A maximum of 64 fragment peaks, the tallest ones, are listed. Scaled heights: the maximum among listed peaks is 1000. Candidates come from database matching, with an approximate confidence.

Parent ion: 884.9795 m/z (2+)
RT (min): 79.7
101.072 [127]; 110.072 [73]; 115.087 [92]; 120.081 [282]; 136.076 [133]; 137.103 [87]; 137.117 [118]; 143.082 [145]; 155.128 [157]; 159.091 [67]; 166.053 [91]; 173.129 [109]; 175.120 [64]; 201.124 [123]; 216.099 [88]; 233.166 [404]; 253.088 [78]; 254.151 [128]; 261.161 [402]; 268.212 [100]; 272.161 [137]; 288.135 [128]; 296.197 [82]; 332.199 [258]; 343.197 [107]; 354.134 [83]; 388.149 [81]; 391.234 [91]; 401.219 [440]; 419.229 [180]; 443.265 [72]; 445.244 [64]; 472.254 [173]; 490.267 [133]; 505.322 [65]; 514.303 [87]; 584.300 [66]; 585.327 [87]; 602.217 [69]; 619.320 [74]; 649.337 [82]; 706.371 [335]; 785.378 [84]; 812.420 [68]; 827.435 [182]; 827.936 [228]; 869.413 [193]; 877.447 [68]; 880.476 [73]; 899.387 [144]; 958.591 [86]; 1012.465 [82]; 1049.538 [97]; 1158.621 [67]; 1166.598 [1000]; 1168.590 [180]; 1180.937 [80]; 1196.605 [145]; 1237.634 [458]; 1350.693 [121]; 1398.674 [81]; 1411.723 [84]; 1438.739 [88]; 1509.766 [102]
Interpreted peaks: 110.072 immonium H; 120.081 immonium F; 136.076 immonium Y; 137.117 y_1-H2O+; 155.128 y_1+; 173.129 internal SI-CO; 201.124 internal SI; 233.166 a_2+; 254.151 internal ASI-H2O; 261.161 b_2+; 268.212 y_2+; 272.161 internal ASI; 332.199 b_3+; 343.197 internal ASIA; 391.234 a_4+; 401.219 b_4-H2O+; 419.229 b_4+; 514.303 b_5-H2O+; 619.320 y_11++; 649.337 y_5+; 706.371 y_6+; 869.413 y_7+; 1166.598 y_10+; 1237.634 y_11+
Candidate peptides:
  IFASIAPSIYGHEDIK[+8.0142]: 90%
Elemental formula: C76[13C]6H125N17[15N]2O24
Calculated mass: 1767.9287 Da
Precursor mass error: +8.9 ppm
Intensity explained: 58%
Backbone bonds with an ion: 10 of 15
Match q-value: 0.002
From protein: DNA replication licensing factor MCM2 (MCM2, P49736)
Residues: 477-492
Protein's organism: Homo sapiens
Measured neutral mass: 1767.944 Da
Order not shown by the fragments: I1-F2, P7-I9, H12-D14

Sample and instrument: The sample is from Homo sapiens. The sample: strain: SNU-16; material: cells; health: stomach cancer; fraction: fraction 6. Digestion enzyme: trypsin. Spectra were acquired by HCD fragmentation; the instrument was Q Exactive.